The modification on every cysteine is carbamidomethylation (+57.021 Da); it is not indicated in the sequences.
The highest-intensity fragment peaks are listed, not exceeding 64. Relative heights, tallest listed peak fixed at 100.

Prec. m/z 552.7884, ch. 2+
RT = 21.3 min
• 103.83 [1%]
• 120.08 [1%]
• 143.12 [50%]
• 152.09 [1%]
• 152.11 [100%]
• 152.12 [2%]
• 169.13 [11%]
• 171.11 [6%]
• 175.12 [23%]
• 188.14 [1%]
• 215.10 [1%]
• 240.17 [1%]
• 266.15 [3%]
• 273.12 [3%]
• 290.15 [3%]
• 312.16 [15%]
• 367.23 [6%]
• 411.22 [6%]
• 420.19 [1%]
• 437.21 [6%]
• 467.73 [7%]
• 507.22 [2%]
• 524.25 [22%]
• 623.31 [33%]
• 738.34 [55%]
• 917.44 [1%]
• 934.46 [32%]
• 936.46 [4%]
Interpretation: GIK(cr)DVSFDR (confident)
Mods: crotonylation on K3
Formula: C49H77N13O16
Monoisotopic mass: 1103.5611 Da
Explained intensity: 69%
Bonds covered: 7 of 8
From protein: Large ribosomal subunit protein uL18 (rplR, P0C020)
Residues: 86-94
Taxon: Escherichia coli
Residues the ladder does not order: G1-I2
Assigned peaks:
120.08 → Imm-F
143.12 → a_2
171.11 → b_2
175.12 → y_1
215.10 → int DV
273.12 → y_2-NH3
290.15 → y_2
312.16 → int K(cr)D
367.23 → b_3
411.22 → int K(cr)DV
420.19 → y_3-NH3
437.21 → y_3
467.73 → y_7(2+)
507.22 → y_4-NH3
524.25 → y_4
623.31 → y_5
738.34 → y_6
917.44 → y_7-NH3
934.46 → y_7

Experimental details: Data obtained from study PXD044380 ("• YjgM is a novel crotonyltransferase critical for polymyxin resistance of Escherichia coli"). The origin of the sample is Escherichia coli. Sample conditions: material: whole-cell protein; genotype: wild type; extract: crotonyl-lysine peptide enrichment. Digestion of the proteins employed trypsin. Acquisition: HCD on Q Exactive.